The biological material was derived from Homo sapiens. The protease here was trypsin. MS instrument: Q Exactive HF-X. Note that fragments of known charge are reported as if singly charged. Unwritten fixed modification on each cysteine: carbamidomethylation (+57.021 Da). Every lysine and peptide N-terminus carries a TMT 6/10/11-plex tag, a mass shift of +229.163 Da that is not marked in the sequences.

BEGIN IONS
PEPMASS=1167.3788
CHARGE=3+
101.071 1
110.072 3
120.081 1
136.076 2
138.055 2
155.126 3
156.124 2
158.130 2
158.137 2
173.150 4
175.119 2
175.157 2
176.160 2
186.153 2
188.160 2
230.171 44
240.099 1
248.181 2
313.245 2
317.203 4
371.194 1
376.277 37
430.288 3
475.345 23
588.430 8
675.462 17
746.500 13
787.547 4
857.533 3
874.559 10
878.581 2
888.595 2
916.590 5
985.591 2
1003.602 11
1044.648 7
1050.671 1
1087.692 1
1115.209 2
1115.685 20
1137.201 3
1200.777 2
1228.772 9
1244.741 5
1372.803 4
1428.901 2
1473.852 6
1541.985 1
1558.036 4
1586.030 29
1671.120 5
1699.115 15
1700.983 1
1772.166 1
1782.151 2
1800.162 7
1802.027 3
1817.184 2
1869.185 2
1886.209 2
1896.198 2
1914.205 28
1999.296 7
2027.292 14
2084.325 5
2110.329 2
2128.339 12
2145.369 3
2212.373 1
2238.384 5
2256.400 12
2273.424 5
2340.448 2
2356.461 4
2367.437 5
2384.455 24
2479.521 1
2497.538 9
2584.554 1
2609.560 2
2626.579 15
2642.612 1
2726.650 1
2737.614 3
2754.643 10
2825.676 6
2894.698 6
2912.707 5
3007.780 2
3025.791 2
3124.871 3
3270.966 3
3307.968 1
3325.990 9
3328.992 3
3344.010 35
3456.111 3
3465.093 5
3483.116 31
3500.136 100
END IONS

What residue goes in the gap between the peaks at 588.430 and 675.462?
For a gap of 87.032, the match is serine (S), with residue mass 87.032.

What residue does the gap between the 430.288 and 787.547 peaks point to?
Observed difference: 357.259. Matching residue: lysine (K) with a TMT 6/10/11-plex tag. Residue mass: 357.258.

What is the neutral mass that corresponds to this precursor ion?
Multiplying (m/z − 1.00728) by 3 gives a neutral mass of 3499.115 Da.

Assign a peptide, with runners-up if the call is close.
SLKEQAIKITNLTQQLEQASIVK, probability 0.99

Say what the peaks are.
376.277 [y1] | 475.345 [y2] | 588.430 [y3] | 675.462 [y4] | 746.500 [y5] | 874.559 [y6] | 1003.602 [y7] | 1244.741 [y9] | 1372.803 [y10] | 1473.852 [y11] | 1700.983 [y13] | 1802.027 [y14] | 2584.554 [y19] | 317.203 [b1] | 430.288 [b2] | 787.547 [b3] | 916.590 [b4] | 1044.648 [b5] | 1115.685 [b6] | 1228.772 [b7] | 1586.030 [b8] | 1699.115 [b9] | 1800.162 [b10] | 1914.205 [b11] | 2027.292 [b12] | 2128.339 [b13] | 2256.400 [b14] | 2384.455 [b15] | 2497.538 [b16] | 2626.579 [b17] | 2754.643 [b18] | 2825.676 [b19] | 2912.707 [b20] | 3025.791 [b21] | 3124.871 [b22] | 857.533 [y6-NH3] | 985.591 [y7-H2O] | 1782.151 [b10-H2O] | 1896.198 [b11-H2O] | 2110.329 [b13-H2O] | 2238.384 [b14-H2O] | 2367.437 [b15-NH3] | 2479.521 [b16-H2O] | 2609.560 [b17-NH3] | 2737.614 [b18-NH3] | 2894.698 [b20-H2O] | 3007.780 [b21-H2O] | 888.595 [a4] | 1087.692 [a6] | 1200.777 [a7] | 1558.036 [a8] | 1671.120 [a9] | 1772.166 [a10] | 1886.209 [a11] | 1999.296 [a12] | 2356.461 [a15] | 2726.650 [a18] | 3500.136 [prec] | 371.194 [internal-QLE] | 101.071 [imm(Q)] | 230.171 [tag ion]

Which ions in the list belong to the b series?
b1, b2, b3, b4, b5, b6, b7, b8, b9, b10, b11, b12, b13, b14, b15, b16, b17, b18, b19, b20, b21 and b22.